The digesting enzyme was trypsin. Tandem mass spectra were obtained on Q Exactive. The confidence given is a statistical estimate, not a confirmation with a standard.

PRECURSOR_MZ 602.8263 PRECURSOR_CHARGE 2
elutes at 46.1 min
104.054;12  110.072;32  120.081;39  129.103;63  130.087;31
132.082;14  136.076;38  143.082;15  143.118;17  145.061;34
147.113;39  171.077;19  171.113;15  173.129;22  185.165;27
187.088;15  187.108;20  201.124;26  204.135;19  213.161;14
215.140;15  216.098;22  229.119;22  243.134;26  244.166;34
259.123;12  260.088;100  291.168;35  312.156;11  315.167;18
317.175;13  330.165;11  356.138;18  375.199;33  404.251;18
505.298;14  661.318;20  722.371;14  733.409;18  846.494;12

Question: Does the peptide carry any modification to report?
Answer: The answer is no.

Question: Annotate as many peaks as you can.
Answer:
ion	m/z
y1 +K	147.11
y3 +GS	291.17
y4 +I	404.25
y5 +T	505.30
y7 +EV	733.41
y8 +L	846.49
b2 +SG	145.06
b3 +D	260.09
y1-H2O	129.10
y1-NH3	130.09
int EVT-H2O	312.16
int EVT	330.17

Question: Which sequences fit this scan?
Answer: SGDVLEVTIGSK
Confidence in the match: 99%

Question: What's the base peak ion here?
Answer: The peak at m/z 260.088 is assigned to b3, which represents the first 3 residues (SGD), charge 1+.